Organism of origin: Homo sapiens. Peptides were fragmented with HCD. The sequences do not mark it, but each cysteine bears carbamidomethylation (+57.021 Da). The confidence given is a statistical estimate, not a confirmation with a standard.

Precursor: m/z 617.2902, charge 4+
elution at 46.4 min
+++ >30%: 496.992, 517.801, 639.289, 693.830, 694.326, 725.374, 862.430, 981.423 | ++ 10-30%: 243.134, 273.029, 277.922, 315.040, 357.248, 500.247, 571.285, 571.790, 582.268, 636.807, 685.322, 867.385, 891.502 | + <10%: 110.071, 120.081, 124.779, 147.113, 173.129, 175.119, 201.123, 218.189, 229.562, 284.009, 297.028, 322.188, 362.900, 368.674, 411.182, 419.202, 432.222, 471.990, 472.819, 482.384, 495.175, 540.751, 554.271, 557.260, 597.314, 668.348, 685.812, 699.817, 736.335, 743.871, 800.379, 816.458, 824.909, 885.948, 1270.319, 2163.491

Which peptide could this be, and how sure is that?
[-17.0265]-QLHGYGPMNVNMAAHHGAGAFFR
P(correct): 0.99

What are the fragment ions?
639.289 b6
981.423 b9
725.374 y7
694.326 y13^2+ iso1
862.430 y8
693.830 y13^2+
867.385 b8
636.807 y12^2+
571.790 y11^2+ iso1
571.285 y11^2+
685.322 y13-NH3^2+
582.268 b5
500.247 y9^2+
368.674 b7^2+
597.314 y5
110.071 imm. H
736.335 b7
540.751 b10^2+
120.081 imm. F
419.202 b4
554.271 a5
800.379 y15^2+
175.119 y1
322.188 y2
668.348 y6
411.182 int MAAH

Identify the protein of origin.
Zinc finger protein ZIC 1 (ZIC1, Q15915), residues 193 to 215.

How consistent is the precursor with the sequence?
Referenced to the computed m/z of 617.2890, the error is +1.9 ppm.

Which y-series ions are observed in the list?
y1, y2, y5, y6, y7, y8, y9, y11, y12, y13 and y15.

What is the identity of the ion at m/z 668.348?
That peak, m/z 668.348, is y6: the last 6 residues (AGAFFR), charge 1+.